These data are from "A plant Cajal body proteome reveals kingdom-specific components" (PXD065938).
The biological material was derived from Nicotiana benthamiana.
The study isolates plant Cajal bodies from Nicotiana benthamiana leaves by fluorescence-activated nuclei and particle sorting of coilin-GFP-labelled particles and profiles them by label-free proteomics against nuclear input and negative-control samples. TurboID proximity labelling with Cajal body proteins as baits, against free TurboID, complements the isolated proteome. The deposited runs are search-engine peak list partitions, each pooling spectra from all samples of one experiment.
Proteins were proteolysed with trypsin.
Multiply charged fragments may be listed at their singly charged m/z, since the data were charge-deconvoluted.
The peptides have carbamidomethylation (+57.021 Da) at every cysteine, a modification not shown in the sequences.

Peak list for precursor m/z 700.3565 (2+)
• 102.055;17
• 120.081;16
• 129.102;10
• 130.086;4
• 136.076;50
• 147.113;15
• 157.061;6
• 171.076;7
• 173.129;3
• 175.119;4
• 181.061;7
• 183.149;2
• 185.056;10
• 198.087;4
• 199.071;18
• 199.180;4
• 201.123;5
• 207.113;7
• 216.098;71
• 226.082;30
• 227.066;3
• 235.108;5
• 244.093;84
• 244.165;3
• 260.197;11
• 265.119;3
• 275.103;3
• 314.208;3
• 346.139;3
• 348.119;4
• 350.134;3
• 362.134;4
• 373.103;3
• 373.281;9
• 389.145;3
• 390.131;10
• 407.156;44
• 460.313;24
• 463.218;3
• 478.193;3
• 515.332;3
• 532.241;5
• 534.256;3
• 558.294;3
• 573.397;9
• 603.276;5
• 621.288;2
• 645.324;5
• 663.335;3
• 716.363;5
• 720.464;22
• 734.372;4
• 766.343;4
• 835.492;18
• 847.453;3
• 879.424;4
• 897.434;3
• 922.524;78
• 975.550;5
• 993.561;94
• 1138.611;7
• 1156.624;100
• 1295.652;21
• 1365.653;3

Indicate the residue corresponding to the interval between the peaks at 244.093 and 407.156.
The gap comes to 163.063. The residue that fits is tyrosine (Y), residue mass 163.063.

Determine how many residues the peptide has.
The peptide is 12 residues long.

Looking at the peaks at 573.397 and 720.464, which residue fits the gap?
The difference is 147.067, which corresponds to phenylalanine (F), residue mass 147.068.

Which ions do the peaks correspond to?
147.113: y1 +K, 260.197: y2 +L, 373.281: y3 +L, 460.313: y4 +S, 573.397: y5 +L, 720.464: y6 +F, 835.492: y7 +D, 922.524: y8 +S, 993.561: y9 +A, 1156.624: y10 +Y, 244.093: b2 +NE, 407.156: b3 +Y, 478.193: b4 +A, 129.102: y1-H2O, 130.086: y1-NH3, 975.550: y9-H2O, 1138.611: y10-H2O, 226.082: b2-H2O, 227.066: b2-NH3, 389.145: b3-H2O, 390.131: b3-NH3, 216.098: a2, 173.129: internal LS-CO, 201.123: internal LS, 207.113: internal YA-CO, 235.108: internal YA, 314.208: internal LSL, 350.134: internal SDF, 463.218: internal SDFL, 102.055: imm. E, 120.081: imm. F, 136.076: imm. Y

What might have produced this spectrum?
1) NEYASDFLSLLK, 99%

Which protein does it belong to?
DNA (cytosine-5-)-methyltransferase (cmt3b, X5JTY0, Nicotiana sylvestris), residues 395 to 406; the same sequence is also encoded elsewhere (other genes: 2).

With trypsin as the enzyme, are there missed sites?
Count: 0.

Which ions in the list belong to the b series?
b2, b3 and b4.

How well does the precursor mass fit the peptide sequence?
The expected m/z is 700.3588, making the error -3.3 ppm.